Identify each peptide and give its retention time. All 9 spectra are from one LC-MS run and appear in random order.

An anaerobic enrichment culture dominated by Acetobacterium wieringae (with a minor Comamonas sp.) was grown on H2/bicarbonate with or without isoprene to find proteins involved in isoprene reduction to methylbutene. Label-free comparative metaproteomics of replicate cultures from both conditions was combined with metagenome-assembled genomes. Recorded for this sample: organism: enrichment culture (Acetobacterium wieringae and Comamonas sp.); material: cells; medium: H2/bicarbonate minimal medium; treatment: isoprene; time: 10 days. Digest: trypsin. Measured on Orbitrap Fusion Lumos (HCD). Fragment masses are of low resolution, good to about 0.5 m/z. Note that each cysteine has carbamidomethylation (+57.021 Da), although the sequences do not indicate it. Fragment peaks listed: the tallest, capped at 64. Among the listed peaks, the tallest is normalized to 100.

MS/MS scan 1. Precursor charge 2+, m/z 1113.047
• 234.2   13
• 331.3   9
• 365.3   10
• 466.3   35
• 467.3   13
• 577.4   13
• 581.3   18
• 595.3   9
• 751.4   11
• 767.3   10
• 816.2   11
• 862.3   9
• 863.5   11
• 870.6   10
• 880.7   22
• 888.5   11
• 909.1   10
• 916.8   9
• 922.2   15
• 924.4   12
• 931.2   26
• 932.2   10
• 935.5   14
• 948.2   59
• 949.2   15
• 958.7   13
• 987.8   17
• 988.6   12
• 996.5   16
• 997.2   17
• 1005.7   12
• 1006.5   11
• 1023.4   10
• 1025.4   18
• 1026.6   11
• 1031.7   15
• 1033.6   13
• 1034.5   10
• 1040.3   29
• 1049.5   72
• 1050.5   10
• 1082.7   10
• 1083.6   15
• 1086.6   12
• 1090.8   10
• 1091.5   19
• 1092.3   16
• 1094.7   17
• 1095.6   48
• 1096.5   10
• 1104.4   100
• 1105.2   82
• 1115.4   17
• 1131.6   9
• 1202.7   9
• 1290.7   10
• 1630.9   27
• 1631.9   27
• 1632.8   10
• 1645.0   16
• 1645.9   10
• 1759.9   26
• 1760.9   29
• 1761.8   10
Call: KSDYTPSRPVTNQGIDTMSK
Assignment confidence: near certain, 99%
Fragment matches: 1104.4 -> p-18(2+), 948.2 -> y17(2+), 466.3 -> y4, 1760.9 -> b16 M+1, 1631.9 -> y15 M+1, 1630.9 -> y15, 931.2 -> b17(2+), 1759.9 -> b16, 880.7 -> b16(2+), 581.3 -> y5, 1645.0 -> b15, 935.5 -> b8, 577.4 -> b5-18, 234.2 -> y2, 467.3 -> y4 M+1, 1005.7 -> y18(2+), 816.2 -> y15(2+), 751.4 -> y7, 365.3 -> y3, 1290.7 -> y12, 1645.9 -> b15 M+1, 1131.6 -> b10, 595.3 -> b5, 331.3 -> b3
tR = 25.9 min

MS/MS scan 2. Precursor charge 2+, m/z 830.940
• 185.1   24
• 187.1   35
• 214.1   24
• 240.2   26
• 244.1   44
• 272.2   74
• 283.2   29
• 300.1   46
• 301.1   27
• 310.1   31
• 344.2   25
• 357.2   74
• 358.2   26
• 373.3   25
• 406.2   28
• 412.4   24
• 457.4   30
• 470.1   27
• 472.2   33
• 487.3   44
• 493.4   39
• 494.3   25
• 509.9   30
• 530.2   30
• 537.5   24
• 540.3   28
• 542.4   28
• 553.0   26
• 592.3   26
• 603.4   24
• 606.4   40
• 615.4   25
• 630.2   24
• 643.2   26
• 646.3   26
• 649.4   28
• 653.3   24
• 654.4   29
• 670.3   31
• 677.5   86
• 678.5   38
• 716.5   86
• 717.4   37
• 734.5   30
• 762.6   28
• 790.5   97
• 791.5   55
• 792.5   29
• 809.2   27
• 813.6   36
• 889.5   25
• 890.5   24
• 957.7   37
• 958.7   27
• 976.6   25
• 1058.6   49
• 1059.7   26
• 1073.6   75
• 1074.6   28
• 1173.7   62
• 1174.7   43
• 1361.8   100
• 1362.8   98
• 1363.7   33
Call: LWGMDTQITQNIIK
Assignment confidence: near certain, 99%
Fragment matches: 1361.8 -> y12, 1362.8 -> y12 M+1, 716.5 -> y6, 272.2 -> a2, 357.2 -> b3, 1173.7 -> y10, 1058.6 -> y9, 300.1 -> b2, 487.3 -> y4, 1174.7 -> y10 M+1, 717.4 -> y6 M+1, 957.7 -> y8, 283.2 -> b2-17, 406.2 -> y7-18(2+), 958.7 -> y8 M+1, 1059.7 -> y9 M+1, 358.2 -> b3 M+1, 373.3 -> y3, 615.4 -> y5, 653.3 -> y11(2+), 603.4 -> b5
tR = 38.9 min

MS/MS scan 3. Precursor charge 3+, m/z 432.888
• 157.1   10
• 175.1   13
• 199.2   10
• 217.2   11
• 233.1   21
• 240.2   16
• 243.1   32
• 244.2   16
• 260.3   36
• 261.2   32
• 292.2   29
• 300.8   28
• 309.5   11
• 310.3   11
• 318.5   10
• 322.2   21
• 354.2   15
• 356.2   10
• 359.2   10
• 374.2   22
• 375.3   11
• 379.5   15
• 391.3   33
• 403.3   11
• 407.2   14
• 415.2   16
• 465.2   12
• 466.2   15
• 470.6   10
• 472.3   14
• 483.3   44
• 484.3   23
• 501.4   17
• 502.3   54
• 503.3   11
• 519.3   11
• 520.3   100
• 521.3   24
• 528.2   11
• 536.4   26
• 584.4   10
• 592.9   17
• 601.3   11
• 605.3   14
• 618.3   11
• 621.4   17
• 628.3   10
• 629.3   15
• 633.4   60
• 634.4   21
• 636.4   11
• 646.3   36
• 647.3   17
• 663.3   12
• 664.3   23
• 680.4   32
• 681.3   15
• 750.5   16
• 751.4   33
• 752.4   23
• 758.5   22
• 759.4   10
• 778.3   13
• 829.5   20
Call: EKNEYIEMIK
Assignment confidence: near certain, 99%
Fragment matches: 520.3 -> y4, 633.4 -> y5, 502.3 -> y4-18, 483.3 -> b4-18, 646.3 -> b5-18, 260.3 -> y2, 391.3 -> y3, 521.3 -> y4 M+1, 664.3 -> b5, 374.2 -> y3-17, 634.4 -> y5 M+1, 647.3 -> b5-18 M+1, 501.4 -> b4, 240.2 -> b2-18, 354.2 -> b3-18, 519.3 -> b8(2+), 584.4 -> y9(2+)
tR = 30.1 min

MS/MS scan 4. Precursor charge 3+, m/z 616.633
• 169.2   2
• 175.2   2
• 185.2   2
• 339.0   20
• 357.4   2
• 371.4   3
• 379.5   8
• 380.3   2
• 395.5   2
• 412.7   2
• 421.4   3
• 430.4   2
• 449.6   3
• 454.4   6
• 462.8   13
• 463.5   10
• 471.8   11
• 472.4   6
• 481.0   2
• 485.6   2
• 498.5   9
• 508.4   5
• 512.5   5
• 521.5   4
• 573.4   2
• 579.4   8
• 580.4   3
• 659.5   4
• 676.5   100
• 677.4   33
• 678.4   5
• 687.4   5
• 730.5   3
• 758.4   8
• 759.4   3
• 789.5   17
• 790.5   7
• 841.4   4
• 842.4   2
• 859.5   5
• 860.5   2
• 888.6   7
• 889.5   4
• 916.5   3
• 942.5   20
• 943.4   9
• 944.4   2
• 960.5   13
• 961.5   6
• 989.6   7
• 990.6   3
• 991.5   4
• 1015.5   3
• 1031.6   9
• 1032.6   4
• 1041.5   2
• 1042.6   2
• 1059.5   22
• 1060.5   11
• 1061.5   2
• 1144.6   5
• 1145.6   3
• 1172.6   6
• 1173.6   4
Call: GDRDENATTVIPAEGFR
Assignment confidence: near certain, 99%
Fragment matches: 676.5 -> y6, 677.4 -> y6 M+1, 1059.5 -> b10, 339.0 -> y6(2+), 942.5 -> b9-18, 789.5 -> y7, 960.5 -> b9, 1060.5 -> b10 M+1, 471.8 -> b9-18(2+), 1031.6 -> a10, 943.4 -> b9-18 M+1, 579.4 -> y5, 379.5 -> y3, 758.4 -> b7, 989.6 -> y9, 790.5 -> y7 M+1, 888.6 -> y8, 961.5 -> b9 M+1, 1172.6 -> b11, 508.4 -> y4, 859.5 -> b8, 687.4 -> b6, 889.5 -> y8 M+1, 841.4 -> b8-18, 1173.6 -> b11 M+1, 990.6 -> y9 M+1, 580.4 -> y5 M+1, 730.5 -> a7, 759.4 -> b7 M+1, 1041.5 -> b10-18, 395.5 -> y7(2+), 430.4 -> b8(2+), 175.2 -> y1, 380.3 -> y3 M+1, 573.4 -> b5, 860.5 -> b8 M+1
tR = 30.9 min

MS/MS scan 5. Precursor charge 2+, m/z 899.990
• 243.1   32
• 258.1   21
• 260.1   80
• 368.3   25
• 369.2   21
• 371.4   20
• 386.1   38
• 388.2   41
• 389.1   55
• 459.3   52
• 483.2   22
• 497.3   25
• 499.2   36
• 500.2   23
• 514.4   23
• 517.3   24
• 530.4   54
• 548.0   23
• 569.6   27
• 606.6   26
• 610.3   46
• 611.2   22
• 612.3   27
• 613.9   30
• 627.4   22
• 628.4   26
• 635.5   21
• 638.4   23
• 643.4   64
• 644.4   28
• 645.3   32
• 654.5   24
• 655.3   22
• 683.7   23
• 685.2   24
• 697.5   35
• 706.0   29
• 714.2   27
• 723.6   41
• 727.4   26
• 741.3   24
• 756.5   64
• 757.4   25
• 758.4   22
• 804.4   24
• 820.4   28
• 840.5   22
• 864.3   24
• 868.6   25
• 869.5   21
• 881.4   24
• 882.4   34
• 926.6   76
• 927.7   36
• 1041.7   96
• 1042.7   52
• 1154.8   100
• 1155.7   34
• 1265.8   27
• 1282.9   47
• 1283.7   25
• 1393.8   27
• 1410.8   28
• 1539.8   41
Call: MQEQQLDGIILAAAGLK
Assignment confidence: near certain, 99%
Fragment matches: 1154.8 -> y12, 1041.7 -> y11, 260.1 -> b2, 926.6 -> y10, 756.5 -> y8, 643.4 -> y7, 389.1 -> b3, 530.4 -> y6, 459.3 -> y5, 1042.7 -> y11 M+1, 1282.9 -> y13, 388.2 -> y4, 1539.8 -> y15, 927.7 -> y10 M+1, 499.2 -> b4-18, 1155.7 -> y12 M+1, 243.1 -> b2-17, 645.3 -> b5, 706.0 -> y14(2+), 1410.8 -> y14, 644.4 -> y7 M+1, 1265.8 -> y13-17, 1393.8 -> y14-17 or b13-18, 628.4 -> b5-17, 757.4 -> y8 M+1, 1283.7 -> y13 M+1, 517.3 -> b4, 741.3 -> b6-17, 758.4 -> b6, 627.4 -> b5-18
tR = 42.8 min

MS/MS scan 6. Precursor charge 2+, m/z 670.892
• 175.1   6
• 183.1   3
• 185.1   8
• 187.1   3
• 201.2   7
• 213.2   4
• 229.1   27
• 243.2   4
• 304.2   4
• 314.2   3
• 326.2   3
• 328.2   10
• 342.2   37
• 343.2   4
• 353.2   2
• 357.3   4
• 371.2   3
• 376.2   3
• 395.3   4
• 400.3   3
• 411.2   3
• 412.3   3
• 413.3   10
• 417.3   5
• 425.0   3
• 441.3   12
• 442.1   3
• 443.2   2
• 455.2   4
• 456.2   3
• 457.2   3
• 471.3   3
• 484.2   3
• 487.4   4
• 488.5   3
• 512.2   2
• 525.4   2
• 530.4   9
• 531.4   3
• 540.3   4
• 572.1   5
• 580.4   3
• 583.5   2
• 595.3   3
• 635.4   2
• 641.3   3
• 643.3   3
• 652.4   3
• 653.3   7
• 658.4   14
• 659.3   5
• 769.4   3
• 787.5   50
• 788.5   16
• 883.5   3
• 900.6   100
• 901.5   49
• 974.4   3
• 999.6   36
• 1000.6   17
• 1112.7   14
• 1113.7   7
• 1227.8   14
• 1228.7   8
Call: IDLVIEQLLER
Assignment confidence: near certain, 99%
Fragment matches: 900.6 -> y7, 787.5 -> y6, 901.5 -> y7 M+1, 342.2 -> b3, 999.6 -> y8, 229.1 -> b2, 1000.6 -> y8 M+1, 788.5 -> y6 M+1, 1112.7 -> y9, 658.4 -> y5, 1227.8 -> y10, 441.3 -> b4, 413.3 -> a4, 530.4 -> y4, 1228.7 -> y10 M+1, 1113.7 -> y9 M+1, 201.2 -> a2, 175.1 -> y1, 417.3 -> y3, 659.3 -> y5 M+1, 304.2 -> y2, 883.5 -> y7-17, 769.4 -> y6-18, 531.4 -> y4 M+1, 641.3 -> y5-17, 314.2 -> a3, 400.3 -> y3-17
tR = 42.7 min

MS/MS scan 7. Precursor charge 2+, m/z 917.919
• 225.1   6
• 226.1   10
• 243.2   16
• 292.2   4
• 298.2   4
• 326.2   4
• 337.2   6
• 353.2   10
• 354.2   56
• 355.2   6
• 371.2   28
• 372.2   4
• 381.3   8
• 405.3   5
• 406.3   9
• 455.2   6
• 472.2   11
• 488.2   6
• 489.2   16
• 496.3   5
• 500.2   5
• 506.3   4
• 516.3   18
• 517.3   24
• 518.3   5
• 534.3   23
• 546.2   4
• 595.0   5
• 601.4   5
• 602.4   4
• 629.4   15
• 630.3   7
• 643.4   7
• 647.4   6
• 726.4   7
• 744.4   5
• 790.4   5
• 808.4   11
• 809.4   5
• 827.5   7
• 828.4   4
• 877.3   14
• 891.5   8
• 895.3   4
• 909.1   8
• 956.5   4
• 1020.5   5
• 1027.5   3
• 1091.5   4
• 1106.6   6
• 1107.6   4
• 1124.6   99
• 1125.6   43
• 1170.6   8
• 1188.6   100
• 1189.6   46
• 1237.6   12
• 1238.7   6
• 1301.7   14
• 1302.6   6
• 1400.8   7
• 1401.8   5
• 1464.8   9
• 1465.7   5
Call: QNQYIPAETM(+15.99)FDSFK
Assignment confidence: near certain, 99%
Fragment matches: 1188.6 -> y10, 354.2 -> b3-17, 1189.6 -> y10 M+1, 371.2 -> b3, 517.3 -> b4-17, 534.3 -> b4, 516.3 -> b4-18, 243.2 -> b2, 629.4 -> b5-18, 1301.7 -> y11, 353.2 -> b3-18, 226.1 -> b2-17, 1464.8 -> y12, 1170.6 -> y10-18, 381.3 -> y3, 891.5 -> y7, 909.1 -> p-18(2+), 643.4 -> y5, 726.4 -> b6-18, 225.1 -> b2-18, 647.4 -> b5, 355.2 -> b3-17 M+1, 1302.6 -> y11 M+1, 496.3 -> y4, 744.4 -> b6, 1020.5 -> y8, 790.4 -> y6, 1465.7 -> y12 M+1, 595.0 -> y10(2+), 518.3 -> b4-17 M+1, 506.3 -> a4, 1091.5 -> y9, 372.2 -> b3 M+1, 546.2 -> y9(2+), 1027.5 -> b9-18
tR = 34.5 min

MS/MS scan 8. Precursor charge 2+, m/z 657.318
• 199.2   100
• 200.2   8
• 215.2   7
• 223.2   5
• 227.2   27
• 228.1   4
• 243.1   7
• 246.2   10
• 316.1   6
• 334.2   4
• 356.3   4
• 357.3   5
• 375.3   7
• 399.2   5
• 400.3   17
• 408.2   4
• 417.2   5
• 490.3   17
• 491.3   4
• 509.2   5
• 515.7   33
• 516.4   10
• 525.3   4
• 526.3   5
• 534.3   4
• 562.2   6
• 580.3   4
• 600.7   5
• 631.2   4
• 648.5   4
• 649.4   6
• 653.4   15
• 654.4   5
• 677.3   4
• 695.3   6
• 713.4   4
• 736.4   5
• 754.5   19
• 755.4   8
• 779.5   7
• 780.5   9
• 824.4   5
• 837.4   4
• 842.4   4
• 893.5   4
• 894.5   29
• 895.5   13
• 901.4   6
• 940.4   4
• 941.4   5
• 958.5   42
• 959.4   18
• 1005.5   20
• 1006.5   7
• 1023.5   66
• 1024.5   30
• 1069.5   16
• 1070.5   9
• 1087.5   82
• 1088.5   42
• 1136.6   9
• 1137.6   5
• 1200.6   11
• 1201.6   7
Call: IIEGM(+15.99)TYDEVK
Assignment confidence: near certain, 99%
Fragment matches: 199.2 -> a2, 1087.5 -> y9, 958.5 -> y8, 1088.5 -> y9 M+1, 227.2 -> b2, 754.5 -> y6, 959.4 -> y8 M+1, 490.3 -> y4, 1069.5 -> y9-18, 653.4 -> y5, 1200.6 -> y10, 246.2 -> y2, 755.4 -> y6 M+1, 1201.6 -> y10 M+1, 375.3 -> y3, 901.4 -> y7, 357.3 -> y3-18, 824.4 -> b7, 941.4 -> y8-17, 654.4 -> y5 M+1, 736.4 -> y6-18, 940.4 -> y8-18, 491.3 -> y4 M+1, 356.3 -> b3, 648.5 -> p-18(2+)
tR = 27.2 min

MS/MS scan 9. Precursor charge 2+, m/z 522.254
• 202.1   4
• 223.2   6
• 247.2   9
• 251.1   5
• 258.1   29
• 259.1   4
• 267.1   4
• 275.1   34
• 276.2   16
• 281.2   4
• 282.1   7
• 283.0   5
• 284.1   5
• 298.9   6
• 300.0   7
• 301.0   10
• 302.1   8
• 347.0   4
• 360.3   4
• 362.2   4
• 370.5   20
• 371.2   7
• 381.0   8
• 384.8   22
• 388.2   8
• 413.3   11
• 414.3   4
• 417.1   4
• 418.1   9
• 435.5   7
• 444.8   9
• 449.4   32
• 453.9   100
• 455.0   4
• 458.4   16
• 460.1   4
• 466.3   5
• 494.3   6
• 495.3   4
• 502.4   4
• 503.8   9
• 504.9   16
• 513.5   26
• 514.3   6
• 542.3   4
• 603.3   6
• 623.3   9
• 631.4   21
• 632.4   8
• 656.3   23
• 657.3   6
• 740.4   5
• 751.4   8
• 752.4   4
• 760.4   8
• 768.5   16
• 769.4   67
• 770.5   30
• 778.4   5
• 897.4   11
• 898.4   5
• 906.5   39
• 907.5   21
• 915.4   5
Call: HHINEHEK
Assignment confidence: near certain, 99%
Fragment matches: 453.9 -> y7(2+), 769.4 -> y6, 906.5 -> y7, 275.1 -> b2, 449.4 -> b7(2+), 770.5 -> y6 M+1, 258.1 -> y2-18 or b2-17, 513.5 -> p-18(2+), 656.3 -> y5, 384.8 -> b6(2+), 631.4 -> b5, 907.5 -> y7 M+1, 768.5 -> b6, 276.2 -> y2, 897.4 -> b7, 413.3 -> y3, 444.8 -> y7-18(2+), 247.2 -> a2, 632.4 -> b5 M+1, 388.2 -> b3, 603.3 -> a5, 657.3 -> y5 M+1, 898.4 -> b7 M+1, 740.4 -> a6, 414.3 -> y3 M+1, 360.3 -> a3, 502.4 -> b4, 542.3 -> y4
tR = 17.2 min